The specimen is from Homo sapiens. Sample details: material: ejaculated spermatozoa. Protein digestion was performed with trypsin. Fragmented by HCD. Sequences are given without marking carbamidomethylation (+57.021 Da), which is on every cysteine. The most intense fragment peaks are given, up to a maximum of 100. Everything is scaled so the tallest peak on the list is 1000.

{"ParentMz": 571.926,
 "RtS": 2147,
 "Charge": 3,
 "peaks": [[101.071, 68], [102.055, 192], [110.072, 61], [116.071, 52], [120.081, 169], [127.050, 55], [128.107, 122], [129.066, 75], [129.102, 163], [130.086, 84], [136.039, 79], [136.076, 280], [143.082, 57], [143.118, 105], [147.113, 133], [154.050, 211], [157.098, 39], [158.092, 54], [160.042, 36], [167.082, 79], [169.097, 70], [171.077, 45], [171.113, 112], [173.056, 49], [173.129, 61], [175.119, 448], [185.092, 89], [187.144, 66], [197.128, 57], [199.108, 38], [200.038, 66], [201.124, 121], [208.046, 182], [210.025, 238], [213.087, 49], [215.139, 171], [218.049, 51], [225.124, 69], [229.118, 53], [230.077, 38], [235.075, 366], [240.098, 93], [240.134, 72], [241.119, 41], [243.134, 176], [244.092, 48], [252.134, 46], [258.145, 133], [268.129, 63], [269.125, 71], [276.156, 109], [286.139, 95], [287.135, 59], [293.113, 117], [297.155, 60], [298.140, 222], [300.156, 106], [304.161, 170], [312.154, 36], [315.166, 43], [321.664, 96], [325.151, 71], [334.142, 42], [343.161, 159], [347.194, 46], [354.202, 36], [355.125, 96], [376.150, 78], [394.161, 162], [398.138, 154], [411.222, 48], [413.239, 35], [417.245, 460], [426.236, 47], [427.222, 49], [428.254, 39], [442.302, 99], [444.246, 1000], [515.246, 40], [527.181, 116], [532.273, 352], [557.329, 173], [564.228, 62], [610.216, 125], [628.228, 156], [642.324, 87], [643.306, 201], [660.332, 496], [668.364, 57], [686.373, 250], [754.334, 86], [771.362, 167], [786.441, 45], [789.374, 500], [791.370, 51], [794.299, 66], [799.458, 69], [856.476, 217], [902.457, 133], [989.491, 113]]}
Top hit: SM(ox)YETPSLEQDLER 99%
Source protein: Angiotensin-converting enzyme (ACE, P12821)
Organism: Homo sapiens
Measured neutral mass: 1712.756 Da
Order not shown by the fragments: S1-M2
Peak identities: imm(Q) at 101.071 | imm(E) at 102.055 | imm(Y) at 136.076 | y1-NH3 at 158.092 | b2-CH4SO at 171.077 | y1 at 175.119 | b2 at 235.075 | internal TPS-H2O at 268.129 | internal TPS at 286.139 | y2-NH3 at 287.135 | y2 at 304.161 | y5-H2O++ at 321.664 | b3-CH4SO at 334.142 | internal YET-H2O at 376.150 | internal YET at 394.161 | b3 at 398.138 | y3 at 417.245 | internal PSLE at 427.222 | y4-NH3 at 515.246 | b4 at 527.181 | y4 at 532.273 | b5-CH4SO at 564.228 | b5-H2O at 610.216 | b5 at 628.228 | y5-H2O at 642.324 | y5-NH3 at 643.306 | y5 at 660.332 | y6-H2O at 771.362 | y6 at 789.374 | b7-H2O at 794.299 | y7 at 902.457 | y8 at 989.491